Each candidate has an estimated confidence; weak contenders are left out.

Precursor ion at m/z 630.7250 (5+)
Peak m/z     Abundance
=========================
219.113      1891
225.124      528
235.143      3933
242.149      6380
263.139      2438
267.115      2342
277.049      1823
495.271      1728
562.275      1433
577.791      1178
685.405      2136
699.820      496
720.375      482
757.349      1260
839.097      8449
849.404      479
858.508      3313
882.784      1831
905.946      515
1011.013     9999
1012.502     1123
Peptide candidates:
1. LQVYMPFLHPLLALDDEHRAIDLGC[+57.0215]GR (high)
Theoretical neutral mass: 3148.5950 Da
Precursor mass error: -2.0 ppm
Intensity explained: 75%
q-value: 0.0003
Taxon: Pseudomonas putida
Observed mass: 3148.589 Da
Order not shown by the fragments: L1-Q2, V3-Y4, P6-H9, P10-L11, A13-L14, D15-E17, H18-D22, L23-R27
Interpreted peaks: 225.124 -> b2-NH3 | 235.143 -> internal-VY-CO | 242.149 -> b2 | 263.139 -> internal-VY | 495.271 -> internal-PFLH | 562.275 -> y5 | 577.791 -> y10++ | 757.349 -> y13++ | 839.097 -> y22+++ | 849.404 -> y15++ | 882.784 -> y23+++ | 905.946 -> y16++ | 1011.013 -> y18++

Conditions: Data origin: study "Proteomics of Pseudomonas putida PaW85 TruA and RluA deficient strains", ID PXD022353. Sample species: Pseudomonas putida KT2440. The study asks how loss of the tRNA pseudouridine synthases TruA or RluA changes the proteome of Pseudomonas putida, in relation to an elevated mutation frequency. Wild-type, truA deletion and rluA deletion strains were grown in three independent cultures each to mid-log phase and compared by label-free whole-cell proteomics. Sample conditions: strain: PaW85 (KT2440 isogenic); material: whole cells; genotype: rluA deletion; medium: M9 glucose + casamino acids; time: mid-log phase. Protein digestion was performed with trypsin. The instrument used was LTQ Orbitrap XL.